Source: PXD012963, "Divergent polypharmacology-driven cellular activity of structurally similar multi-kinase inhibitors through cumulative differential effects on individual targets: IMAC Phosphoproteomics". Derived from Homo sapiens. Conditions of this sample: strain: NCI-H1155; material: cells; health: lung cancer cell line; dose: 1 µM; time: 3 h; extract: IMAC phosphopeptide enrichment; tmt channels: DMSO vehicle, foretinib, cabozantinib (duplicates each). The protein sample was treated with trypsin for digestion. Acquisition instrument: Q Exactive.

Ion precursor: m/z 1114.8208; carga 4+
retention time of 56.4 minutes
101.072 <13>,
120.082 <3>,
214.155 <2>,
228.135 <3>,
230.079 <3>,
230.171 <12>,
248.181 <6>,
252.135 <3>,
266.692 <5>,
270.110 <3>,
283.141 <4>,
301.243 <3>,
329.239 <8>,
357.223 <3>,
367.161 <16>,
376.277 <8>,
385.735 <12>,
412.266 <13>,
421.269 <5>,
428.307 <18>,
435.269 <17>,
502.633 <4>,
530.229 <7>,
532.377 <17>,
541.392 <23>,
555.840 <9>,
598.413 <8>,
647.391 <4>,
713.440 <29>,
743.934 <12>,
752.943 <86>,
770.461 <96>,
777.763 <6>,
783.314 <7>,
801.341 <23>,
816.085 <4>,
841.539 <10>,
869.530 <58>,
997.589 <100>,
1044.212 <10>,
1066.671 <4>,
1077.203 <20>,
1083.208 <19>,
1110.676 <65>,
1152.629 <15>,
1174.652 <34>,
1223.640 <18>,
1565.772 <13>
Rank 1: [+229.1629]-VVLGDGVQLPPGDYSTT[+79.9663]PGGTLFSTT[+79.9663]PGGTRIIYDRK[+229.1629] with an M+2 precursor (doubtful, 30%); or [+229.1629]-VVLGDGVQLPPGDYSTT[+79.9663]PGGTLFS[+79.9663]TTPGGTRIIYDRK[+229.1629] with an M+2 precursor (doubtful, 15%); or [+229.1629]-VVLGDGVQLPPGDYS[+79.9663]TTPGGTLFSTT[+79.9663]PGGTRIIYDRK[+229.1629] with an M+2 precursor (doubtful, 10%); or [+229.1629]-VVLGDGVQLPPGDYSTT[+79.9663]PGGT[+79.9663]LFSTTPGGTRIIYDRK[+229.1629] with an M+2 precursor (doubtful, 5%)
The fragments leave the site open.
Identified fragments, assuming the first:
| m/z | ion |
|---|---|
| 376.28 | y1 +K[+229.1629] |
| 532.38 | y2 +R |
| 266.69 | y2(2+) |
| 752.94 | y11(2+) |
| 1223.64 | y20(2+) |
| 329.24 | b1 +[+229.1629]-V |
| 428.31 | b2 +V |
| 541.39 | b3 +L |
| 598.41 | b4 +G |
| 713.44 | b5 +D |
| 770.46 | b6 +G |
| 869.53 | b7 +V |
| 997.59 | b8 +Q |
| 1110.68 | b9 +L |
| 743.93 | y11-18(2+) |
| 1174.65 | y20-98(2+) |
| 301.24 | a1 |
| 841.54 | a7 |
| 228.14 | internal VQ |
| 230.08 | internal GDG |
| 252.14 | internal PPG |
| 270.11 | internal PGD |
| 367.16 | internal PPGD |
| 530.23 | internal PPGDY |
| 101.07 | Q immonium |
| 120.08 | F immonium |
| 230.17 | cleaved tag |